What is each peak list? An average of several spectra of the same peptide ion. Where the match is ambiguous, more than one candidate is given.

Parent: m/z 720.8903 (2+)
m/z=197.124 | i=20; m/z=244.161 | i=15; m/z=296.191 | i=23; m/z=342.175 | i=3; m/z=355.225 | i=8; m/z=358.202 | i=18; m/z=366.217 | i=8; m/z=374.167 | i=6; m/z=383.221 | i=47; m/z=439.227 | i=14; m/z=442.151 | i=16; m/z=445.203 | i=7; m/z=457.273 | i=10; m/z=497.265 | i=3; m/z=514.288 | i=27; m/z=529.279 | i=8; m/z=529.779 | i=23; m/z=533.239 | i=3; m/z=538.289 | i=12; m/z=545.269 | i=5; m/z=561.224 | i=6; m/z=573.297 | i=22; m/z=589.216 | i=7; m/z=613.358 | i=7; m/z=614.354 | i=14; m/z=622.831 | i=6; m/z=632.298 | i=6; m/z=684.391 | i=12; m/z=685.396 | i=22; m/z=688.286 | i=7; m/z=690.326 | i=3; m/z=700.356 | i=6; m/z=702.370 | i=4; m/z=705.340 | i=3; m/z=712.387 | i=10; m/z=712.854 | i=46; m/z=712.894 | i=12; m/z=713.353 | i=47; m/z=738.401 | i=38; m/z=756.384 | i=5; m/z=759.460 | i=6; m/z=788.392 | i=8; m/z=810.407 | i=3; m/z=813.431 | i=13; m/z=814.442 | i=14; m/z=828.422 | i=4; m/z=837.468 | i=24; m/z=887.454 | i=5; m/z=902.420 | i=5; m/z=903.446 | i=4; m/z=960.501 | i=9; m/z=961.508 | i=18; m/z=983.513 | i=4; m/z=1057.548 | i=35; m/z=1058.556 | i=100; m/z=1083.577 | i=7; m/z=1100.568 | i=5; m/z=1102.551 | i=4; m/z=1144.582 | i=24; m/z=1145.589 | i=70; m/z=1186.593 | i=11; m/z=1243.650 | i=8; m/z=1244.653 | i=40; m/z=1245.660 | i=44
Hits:
  PVVSPFEAVGVN[Deamidated]PK (confident)
Order not shown by the fragments: P1-V2, V9-G10, V11-N12, P13-K14
Fragment matches: 244.161 -> y2, 614.354 -> y6, 685.396 -> y7, 814.442 -> y8, 961.508 -> y9, 1058.556 -> y10, 529.779 -> y10++, 1145.589 -> y11, 573.297 -> y11++, 1244.653 -> y12, 622.831 -> y12++, 197.124 -> b2, 296.191 -> b3, 383.221 -> b4, 756.384 -> b7, 983.513 -> b10, 342.175 -> y3-NH3, 738.401 -> b7-H2O, 712.387 -> precursor-NH3++, 374.167 -> internal-PFE, 445.203 -> internal-PFEA, 712.894 -> precursor-NH3++ 13C, 1245.660 -> y12 13C

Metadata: The sample comes from Zea mays. Peptide fragmentation: CID.